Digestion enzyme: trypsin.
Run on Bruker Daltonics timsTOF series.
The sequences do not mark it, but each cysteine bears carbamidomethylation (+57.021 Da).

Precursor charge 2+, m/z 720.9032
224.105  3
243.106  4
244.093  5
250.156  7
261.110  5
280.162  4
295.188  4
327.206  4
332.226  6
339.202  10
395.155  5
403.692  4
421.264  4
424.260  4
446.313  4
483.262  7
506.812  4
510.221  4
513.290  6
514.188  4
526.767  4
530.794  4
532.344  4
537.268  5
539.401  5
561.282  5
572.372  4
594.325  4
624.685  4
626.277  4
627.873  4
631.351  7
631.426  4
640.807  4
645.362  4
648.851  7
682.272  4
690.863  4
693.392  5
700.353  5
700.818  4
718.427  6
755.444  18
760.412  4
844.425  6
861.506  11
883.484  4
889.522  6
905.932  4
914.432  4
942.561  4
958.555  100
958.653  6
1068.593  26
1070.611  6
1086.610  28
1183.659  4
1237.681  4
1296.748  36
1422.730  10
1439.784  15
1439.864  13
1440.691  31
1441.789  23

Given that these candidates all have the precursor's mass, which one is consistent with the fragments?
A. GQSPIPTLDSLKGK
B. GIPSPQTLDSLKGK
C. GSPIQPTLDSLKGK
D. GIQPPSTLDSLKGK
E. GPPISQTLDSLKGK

Which one? C, GSPIQPTLDSLKGK. Matched ions (b and y): 6 for A, 5 for B, 8 for C, 4 for D and 4 for E.

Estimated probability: 0.99
Fragment annotation:
224.105,b3-H2O
332.226,y3
339.202,internal-PIQ
483.262,b5
532.344,y5
861.506,y8
958.555,y9
1068.593,y10-H2O
1086.610,y10
1237.681,b12
1296.748,y12